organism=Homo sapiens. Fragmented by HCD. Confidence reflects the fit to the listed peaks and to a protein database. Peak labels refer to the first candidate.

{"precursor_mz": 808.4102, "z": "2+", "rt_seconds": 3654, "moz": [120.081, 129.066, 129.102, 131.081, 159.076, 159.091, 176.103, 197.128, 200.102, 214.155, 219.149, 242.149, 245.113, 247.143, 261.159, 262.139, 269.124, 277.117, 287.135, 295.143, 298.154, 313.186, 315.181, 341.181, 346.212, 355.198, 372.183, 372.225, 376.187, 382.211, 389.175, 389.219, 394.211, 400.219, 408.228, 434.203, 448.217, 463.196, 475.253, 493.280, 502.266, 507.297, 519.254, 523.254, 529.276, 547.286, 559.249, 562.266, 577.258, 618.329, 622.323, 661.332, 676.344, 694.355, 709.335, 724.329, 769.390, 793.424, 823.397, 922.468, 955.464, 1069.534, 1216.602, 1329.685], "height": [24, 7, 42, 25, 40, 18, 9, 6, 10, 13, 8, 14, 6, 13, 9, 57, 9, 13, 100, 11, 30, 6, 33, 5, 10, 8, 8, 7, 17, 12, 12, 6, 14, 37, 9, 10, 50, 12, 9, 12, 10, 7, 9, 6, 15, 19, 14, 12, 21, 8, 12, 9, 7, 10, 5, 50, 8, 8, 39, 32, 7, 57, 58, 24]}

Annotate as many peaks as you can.
262.139 [y2 +KD]; 448.217 [y3 +W]; 577.258 [y4 +E]; 724.329 [y5 +F]; 823.397 [y6 +V]; 922.468 [y7 +V]; 1069.534 [y8 +F]; 1216.602 [y9 +F]; 1329.685 [y10 +L]; 159.076 [b2 +SA]; 287.135 [b3 +Q]; 400.219 [b4 +L]; 547.286 [b5 +F]; 694.355 [b6 +F]; 793.424 [b7 +V]; 245.113 [y2-NH3]; 559.249 [y4-H2O]; 269.124 [b3-H2O]; 382.211 [b4-H2O]; 529.276 [b5-H2O]; 676.344 [b6-H2O]; 131.081 [a2]; 372.225 [a4]; 200.102 [AQ internal]; 214.155 [QL-CO internal]; 219.149 [FV-CO internal]; 242.149 [QL internal]; 247.143 [FV internal]; 261.159 [LF internal]; 277.117 [FE internal]; 295.143 [FF internal]; 313.186 [AQL internal]; 315.181 [WK internal]; 346.212 [FVV internal]; 376.187 [VFE internal]; 389.219 [QLF internal]; 394.211 [FFV internal]; 408.228 [LFF internal]; 463.196 [FEW internal]; 475.253 [VVFE internal]; 493.280 [FFVV internal]; 507.297 [LFFV internal]; 562.266 [VFEW internal]; 120.081 [imm F]; 159.091 [imm W]

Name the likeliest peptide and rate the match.
SAQLFFVVFEWKD (confidence 0.99)

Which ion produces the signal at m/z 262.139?
m/z 262.139 is y2: the last 2 residues (KD), charge 1+.

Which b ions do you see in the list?
b2, b3, b4, b5, b6 and b7.